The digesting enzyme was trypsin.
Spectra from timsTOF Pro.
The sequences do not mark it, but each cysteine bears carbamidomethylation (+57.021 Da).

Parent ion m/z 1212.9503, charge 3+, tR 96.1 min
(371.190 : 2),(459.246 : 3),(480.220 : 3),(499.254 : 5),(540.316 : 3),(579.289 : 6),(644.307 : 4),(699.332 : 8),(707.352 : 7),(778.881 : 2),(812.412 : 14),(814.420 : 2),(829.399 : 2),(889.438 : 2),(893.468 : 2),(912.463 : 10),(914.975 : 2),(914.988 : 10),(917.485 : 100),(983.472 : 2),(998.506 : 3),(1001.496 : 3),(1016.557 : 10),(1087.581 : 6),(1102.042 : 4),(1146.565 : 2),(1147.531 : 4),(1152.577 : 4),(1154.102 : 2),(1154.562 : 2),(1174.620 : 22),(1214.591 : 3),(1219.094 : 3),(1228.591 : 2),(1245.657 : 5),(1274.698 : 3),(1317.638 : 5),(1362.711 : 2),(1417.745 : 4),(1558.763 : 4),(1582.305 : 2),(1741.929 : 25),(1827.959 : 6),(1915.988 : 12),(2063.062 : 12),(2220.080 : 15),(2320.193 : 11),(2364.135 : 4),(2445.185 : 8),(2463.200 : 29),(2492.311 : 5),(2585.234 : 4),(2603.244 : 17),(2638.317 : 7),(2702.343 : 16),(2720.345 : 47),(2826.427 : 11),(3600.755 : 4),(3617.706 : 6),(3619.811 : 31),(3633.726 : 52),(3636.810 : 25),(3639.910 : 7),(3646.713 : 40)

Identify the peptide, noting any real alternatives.
QELQEALTSM[Oxidation]GLGSLFSSPNLSGVSAVPLQVSSMR
Posterior probability: 0.99

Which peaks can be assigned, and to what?
371.19  b3
459.25  y8(2+)
480.22  y4
499.25  b4
579.29  y5
699.33  b6
707.35  y6
812.41  b7
814.42  y16-NH3(2+)
914.99  y18(2+)
917.49  y8
983.47  b9-NH3
1016.56  y9
1087.58  y10
1147.53  b10
1174.62  y11
1245.66  y25(2+)
1317.64  b12
1417.75  y14
1741.93  y17
1915.99  y19
2063.06  y20
2220.08  b21
2320.19  y23
2364.14  b23
2445.19  b24-H2O
2463.20  b24
2603.24  b26-H2O
2702.34  b27-H2O
2720.35  b27
3636.81  parent

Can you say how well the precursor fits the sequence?
Theoretical m/z 1212.9464; mass error +3.2 ppm.

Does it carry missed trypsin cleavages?
No site was missed.